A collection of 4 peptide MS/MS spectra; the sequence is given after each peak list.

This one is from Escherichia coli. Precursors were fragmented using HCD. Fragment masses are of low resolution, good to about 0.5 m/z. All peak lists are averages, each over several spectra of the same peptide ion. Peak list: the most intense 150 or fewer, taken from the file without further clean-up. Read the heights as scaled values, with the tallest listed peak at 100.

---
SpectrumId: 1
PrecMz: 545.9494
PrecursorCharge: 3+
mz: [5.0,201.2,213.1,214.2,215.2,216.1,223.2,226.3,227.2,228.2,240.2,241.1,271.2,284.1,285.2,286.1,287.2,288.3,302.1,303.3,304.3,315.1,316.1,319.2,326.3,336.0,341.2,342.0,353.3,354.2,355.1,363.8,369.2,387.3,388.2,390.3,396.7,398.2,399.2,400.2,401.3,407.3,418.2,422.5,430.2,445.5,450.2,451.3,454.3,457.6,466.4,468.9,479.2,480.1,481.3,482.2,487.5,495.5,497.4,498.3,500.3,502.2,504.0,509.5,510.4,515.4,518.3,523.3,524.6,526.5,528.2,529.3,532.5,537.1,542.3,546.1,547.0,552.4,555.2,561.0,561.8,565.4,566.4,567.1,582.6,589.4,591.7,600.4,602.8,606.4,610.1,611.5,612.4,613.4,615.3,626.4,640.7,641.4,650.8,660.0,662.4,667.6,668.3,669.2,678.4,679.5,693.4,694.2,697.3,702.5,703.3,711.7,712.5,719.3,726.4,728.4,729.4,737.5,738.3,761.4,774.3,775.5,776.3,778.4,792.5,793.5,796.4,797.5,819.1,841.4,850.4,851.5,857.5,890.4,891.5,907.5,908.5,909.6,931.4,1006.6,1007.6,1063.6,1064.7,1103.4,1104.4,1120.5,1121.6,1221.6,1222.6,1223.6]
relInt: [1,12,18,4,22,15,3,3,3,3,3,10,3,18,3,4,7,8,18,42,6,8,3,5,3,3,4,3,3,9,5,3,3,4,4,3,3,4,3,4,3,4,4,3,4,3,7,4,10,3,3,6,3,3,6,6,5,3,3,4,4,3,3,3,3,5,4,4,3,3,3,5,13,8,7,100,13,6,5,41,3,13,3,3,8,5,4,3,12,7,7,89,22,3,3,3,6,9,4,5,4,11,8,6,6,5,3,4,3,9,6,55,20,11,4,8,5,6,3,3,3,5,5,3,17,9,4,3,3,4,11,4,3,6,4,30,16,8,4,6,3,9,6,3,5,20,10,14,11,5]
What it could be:
#1 N[+0.9840]VSLTGGVDNLFDKR (near certain)
Residues whose order the peaks leave open: N1-V2, K14-R15
Matched peaks:
m/z 215.2: b2
m/z 284.1: b3-H2O
m/z 287.2: b6++
m/z 302.1: b3
m/z 303.3: y2
m/z 398.2: b4-NH3
m/z 400.2: y3-H2O
m/z 418.2: y3
m/z 454.3: y7++
m/z 498.3: b5-H2O
m/z 532.5: y9++
m/z 561.0: y10++
m/z 565.4: y4
m/z 566.4: y4 M+1
m/z 611.5: y11++
m/z 667.6: b13++
m/z 668.3: y12++
m/z 678.4: y5
m/z 702.5: y13-H2O++
m/z 711.7: y13++
m/z 775.5: y6-NH3
m/z 792.5: y6
m/z 793.5: y6 M+1
m/z 907.5: y7
m/z 908.5: y7 M+1
m/z 1006.6: y8
m/z 1007.6: y8 M+1
m/z 1063.6: y9
m/z 1064.7: y9 M+1
m/z 1120.5: y10
m/z 1121.6: y10 M+1
m/z 1221.6: y11
m/z 1222.6: y11 M+1

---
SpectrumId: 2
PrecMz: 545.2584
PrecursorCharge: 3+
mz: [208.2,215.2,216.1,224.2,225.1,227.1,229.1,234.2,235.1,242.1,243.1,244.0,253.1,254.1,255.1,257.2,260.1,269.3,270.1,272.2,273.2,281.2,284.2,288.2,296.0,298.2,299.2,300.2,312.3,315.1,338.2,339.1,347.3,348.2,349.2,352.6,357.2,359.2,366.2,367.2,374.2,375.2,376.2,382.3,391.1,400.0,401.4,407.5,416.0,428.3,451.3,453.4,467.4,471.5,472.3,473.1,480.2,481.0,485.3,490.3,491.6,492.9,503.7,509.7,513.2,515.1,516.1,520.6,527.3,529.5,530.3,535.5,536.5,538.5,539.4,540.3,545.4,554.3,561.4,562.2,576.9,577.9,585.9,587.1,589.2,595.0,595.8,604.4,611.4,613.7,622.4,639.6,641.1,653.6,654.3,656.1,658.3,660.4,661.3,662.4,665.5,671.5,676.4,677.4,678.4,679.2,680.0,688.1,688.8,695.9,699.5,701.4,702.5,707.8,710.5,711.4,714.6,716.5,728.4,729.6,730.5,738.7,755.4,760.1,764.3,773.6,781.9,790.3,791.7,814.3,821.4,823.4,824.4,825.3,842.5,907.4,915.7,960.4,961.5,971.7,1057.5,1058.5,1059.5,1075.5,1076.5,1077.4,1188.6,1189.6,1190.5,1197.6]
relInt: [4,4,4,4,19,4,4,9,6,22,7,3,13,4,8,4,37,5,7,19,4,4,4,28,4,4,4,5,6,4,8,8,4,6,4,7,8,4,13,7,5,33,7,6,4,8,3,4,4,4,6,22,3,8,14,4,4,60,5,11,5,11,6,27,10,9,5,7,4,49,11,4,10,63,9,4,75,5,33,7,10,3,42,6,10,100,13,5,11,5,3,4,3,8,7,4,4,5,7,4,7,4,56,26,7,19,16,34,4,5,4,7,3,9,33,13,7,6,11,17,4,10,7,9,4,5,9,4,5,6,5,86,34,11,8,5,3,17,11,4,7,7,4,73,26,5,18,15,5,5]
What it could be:
#1 ASTWLN[+0.9840]HFDADSLR (near certain)
Residues whose order the peaks leave open: L13-R14
Matched peaks:
m/z 242.1: b3-H2O
m/z 260.1: b3
m/z 288.2: y2
m/z 375.2: y3
m/z 376.2: y3 M+1
m/z 481.0: y8++
m/z 490.3: y4
m/z 492.9: y12+++
m/z 538.5: y9++
m/z 561.4: y5
m/z 562.2: y5 M+1
m/z 585.9: y10-H2O++
m/z 595.0: y10++
m/z 676.4: y6
m/z 677.4: y6 M+1
m/z 688.1: y11++
m/z 738.7: y12++
m/z 781.9: y13++
m/z 823.4: y7
m/z 824.4: y7 M+1
m/z 960.4: y8
m/z 961.5: y8 M+1
m/z 1075.5: y9
m/z 1076.5: y9 M+1
m/z 1188.6: y10
m/z 1189.6: y10 M+1

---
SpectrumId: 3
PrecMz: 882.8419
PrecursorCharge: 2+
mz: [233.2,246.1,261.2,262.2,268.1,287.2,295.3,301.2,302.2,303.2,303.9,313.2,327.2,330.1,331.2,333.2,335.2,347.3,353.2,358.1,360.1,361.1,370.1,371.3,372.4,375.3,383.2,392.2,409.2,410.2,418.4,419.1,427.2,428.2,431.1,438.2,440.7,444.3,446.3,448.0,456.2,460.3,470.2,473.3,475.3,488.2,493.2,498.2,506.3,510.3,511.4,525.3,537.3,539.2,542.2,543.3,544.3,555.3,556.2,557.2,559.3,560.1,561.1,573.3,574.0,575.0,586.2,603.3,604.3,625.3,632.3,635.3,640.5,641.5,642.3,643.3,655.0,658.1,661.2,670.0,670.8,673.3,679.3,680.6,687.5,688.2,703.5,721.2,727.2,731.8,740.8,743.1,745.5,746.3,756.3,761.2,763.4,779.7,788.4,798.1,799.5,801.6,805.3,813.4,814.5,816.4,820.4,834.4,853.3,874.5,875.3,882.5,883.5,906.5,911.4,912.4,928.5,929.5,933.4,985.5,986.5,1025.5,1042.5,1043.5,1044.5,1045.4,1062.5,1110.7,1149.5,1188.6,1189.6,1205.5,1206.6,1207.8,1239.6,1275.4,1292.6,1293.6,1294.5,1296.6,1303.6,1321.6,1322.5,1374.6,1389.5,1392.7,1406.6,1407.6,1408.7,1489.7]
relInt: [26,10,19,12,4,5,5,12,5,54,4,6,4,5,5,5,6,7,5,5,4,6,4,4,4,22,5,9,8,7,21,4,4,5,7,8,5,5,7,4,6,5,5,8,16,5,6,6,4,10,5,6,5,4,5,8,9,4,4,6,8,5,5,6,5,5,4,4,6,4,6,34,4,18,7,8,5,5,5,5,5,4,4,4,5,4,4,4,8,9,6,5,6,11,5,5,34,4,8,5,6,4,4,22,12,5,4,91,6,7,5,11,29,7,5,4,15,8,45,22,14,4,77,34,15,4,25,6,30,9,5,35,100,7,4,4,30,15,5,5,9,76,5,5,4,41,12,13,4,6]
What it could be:
#1 GNGEDSYGGN[+0.9840]GDMTYAR (near certain)
Residues whose order the peaks leave open: G1-E4, D12-M13, A16-R17
Matched peaks:
m/z 246.1: y2
m/z 358.1: b4
m/z 392.2: y3-NH3
m/z 409.2: y3
m/z 456.2: b5-NH3
m/z 473.3: b5
m/z 510.3: y4
m/z 542.2: b6-H2O
m/z 543.3: b6-NH3
m/z 756.3: y6
m/z 813.4: y7
m/z 814.5: y7 M+1
m/z 820.4: b9-NH3
m/z 911.4: y8-NH3
m/z 928.5: y8
m/z 929.5: y8 M+1
m/z 985.5: y9
m/z 986.5: y9 M+1
m/z 1042.5: y10
m/z 1043.5: y10 M+1
m/z 1188.6: y11-NH3
m/z 1189.6: y11-NH3 M+1
m/z 1205.5: y11
m/z 1292.6: y12
m/z 1293.6: y12 M+1
m/z 1407.6: y13
m/z 1408.7: y13 M+1

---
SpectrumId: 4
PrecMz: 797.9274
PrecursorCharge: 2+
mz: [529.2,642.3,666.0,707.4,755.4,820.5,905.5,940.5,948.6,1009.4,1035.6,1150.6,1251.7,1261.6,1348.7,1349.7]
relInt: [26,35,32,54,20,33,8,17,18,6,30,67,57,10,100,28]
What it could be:
#1 FVPTDSQIIGQVYK (near certain)
Residues whose order the peaks leave open: F1-V2, I9-K14
Matched peaks:
m/z 666.0: y12-H2O++
m/z 707.4: y6
m/z 820.5: y7
m/z 948.6: y8
m/z 1035.6: y9
m/z 1150.6: y10
m/z 1251.7: y11
m/z 1348.7: y12
m/z 1349.7: y12 M+1